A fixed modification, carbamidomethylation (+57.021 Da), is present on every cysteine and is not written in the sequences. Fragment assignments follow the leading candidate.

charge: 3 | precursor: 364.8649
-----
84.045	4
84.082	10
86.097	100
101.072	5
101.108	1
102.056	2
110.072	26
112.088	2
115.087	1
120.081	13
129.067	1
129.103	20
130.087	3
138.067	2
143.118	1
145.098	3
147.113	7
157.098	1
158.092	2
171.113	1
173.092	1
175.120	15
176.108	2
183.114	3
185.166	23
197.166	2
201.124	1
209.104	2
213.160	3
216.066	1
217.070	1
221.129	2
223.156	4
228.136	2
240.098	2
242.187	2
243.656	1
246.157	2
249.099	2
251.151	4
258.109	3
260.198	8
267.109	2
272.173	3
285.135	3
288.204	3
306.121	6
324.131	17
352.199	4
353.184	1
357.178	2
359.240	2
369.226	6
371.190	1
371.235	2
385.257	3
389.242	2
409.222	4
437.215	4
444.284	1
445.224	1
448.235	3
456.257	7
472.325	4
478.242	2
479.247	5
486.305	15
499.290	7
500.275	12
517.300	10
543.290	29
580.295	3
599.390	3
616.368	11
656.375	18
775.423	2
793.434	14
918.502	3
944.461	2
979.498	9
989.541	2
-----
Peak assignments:
  175.12 y1
  272.17 y2
  369.23 y3
  456.26 y4
  543.29 y5
  656.38 y6
  793.43 y7
  979.50 y9
  171.11 b2
  437.22 b4
  158.09 y1-NH3
  352.20 y3-NH3
  775.42 y7-H2O
  143.12 a2
  409.22 a4
  183.11 internal LS-H2O
  201.12 internal LS
  223.16 internal HL-CO
  249.10 internal EH-H2O
  251.15 internal HL
  267.11 internal EH
  306.12 internal GEH-H2O
  324.13 internal GEH
  84.05 E-H2O immonium
  86.10 L/I immonium
  102.06 E immonium
  110.07 H immonium
  112.09 R-NH3 immonium
Rank 1: IGEHLSSPPR - 0.99
Theoretical neutral mass: 1091.5724 Da | Precursor error: +0.5 ppm | Share of listed intensity explained: 56% | Bond coverage: 9 of 9 | Organism: Streptomyces rimosus | Observed mass: 1091.573 Da

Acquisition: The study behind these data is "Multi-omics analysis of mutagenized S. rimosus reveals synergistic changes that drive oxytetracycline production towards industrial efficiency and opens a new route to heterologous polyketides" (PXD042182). Sample: Streptomyces rimosus subsp. rimosus. The sample: material: cells. Protein digestion was performed with trypsin. Mass spectrometer used: Q Exactive HF. Note that fragments of known charge are reported as if singly charged.